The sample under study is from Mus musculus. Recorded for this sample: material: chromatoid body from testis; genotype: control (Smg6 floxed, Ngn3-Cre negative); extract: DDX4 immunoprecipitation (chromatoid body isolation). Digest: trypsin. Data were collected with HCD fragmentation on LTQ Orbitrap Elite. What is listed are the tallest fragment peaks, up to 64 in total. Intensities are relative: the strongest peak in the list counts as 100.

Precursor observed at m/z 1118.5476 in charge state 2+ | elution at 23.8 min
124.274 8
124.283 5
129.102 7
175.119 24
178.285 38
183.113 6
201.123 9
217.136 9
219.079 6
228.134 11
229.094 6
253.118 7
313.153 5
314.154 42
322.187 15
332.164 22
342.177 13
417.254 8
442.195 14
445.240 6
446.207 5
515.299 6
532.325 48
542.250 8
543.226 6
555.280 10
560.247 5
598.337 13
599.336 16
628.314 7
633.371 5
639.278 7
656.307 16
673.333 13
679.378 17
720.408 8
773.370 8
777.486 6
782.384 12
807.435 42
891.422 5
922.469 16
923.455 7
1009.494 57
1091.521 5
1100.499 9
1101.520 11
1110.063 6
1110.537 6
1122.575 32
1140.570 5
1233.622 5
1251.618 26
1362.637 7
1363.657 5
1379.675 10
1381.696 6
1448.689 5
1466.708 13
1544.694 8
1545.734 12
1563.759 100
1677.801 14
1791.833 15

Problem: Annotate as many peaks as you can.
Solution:
175.119,y1 +R
322.187,y2 +F
532.325,y4 +PI
633.371,y5 +T
720.408,y6 +S
807.435,y7 +S
922.469,y8 +D
1009.494,y9 +S
1122.575,y10 +I
1251.618,y11 +E
1379.675,y12 +Q
1466.708,y13 +S
1563.759,y14 +P
782.384,y14^2
1677.801,y15 +N
1791.833,y16 +N
201.123,b2 +IS
332.164,b3 +M
673.333,b6 +INN
515.299,y4-17
1233.622,y11-18
1362.637,y12-17
1448.689,y13-18
1545.734,y14-18
183.113,b2-18
314.154,b3-18
656.307,b6-17
219.079,int. SM
228.134,int. IN
229.094,int. NN
313.153,int. PSQ
342.177,int. INN
442.195,int. PSQE
446.207,int. SMIN
555.280,int. PSQEI

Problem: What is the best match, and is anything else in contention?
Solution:
1. ISMINNPSQEISDSSTPIFR, 0.99